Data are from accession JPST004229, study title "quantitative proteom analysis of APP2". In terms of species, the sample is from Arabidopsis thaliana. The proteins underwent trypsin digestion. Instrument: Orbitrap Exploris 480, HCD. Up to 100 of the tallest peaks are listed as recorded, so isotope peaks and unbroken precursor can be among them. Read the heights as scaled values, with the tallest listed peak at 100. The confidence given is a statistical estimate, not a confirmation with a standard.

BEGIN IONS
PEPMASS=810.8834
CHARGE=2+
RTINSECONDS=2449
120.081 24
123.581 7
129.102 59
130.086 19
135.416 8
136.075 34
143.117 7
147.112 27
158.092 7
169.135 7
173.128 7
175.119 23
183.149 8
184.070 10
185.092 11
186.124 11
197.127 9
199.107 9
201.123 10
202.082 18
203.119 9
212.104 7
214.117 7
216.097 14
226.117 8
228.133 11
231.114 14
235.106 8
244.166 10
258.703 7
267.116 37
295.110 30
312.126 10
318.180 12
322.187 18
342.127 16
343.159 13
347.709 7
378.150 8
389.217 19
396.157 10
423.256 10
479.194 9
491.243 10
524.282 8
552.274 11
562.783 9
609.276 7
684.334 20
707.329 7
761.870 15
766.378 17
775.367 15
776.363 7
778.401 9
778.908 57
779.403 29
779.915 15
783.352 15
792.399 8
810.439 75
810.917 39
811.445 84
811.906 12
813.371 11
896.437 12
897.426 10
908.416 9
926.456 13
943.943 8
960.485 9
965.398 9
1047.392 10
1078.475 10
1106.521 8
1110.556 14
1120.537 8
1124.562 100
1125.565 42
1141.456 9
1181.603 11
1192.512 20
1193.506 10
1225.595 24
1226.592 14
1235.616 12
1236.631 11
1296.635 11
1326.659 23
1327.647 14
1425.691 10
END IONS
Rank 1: M[Oxidation]FTTPTLEASYSTR
Reliability: confident
Formula: C70H109N17O25S
Calculated mass: 1619.7501 Da
Share of listed intensity explained: 30%
Order not shown by the fragments: M1-F2, P5-T6, A9-T13
Annotated peaks: 1124.56 y10, 1125.57 y10 isotope, 267.12 a2, 136.08 immonium Y, 295.11 b2, 1225.60 y11, 120.08 immonium F, 1326.66 y12, 175.12 y1, 684.33 y6, 231.11 b2-CH4SO, 1226.59 y11 isotope, 926.46 y8, 813.37 y7, 396.16 b3, 479.19 b4-H2O, 562.78 y10++, 378.15 b3-H2O, 158.09 y1-NH3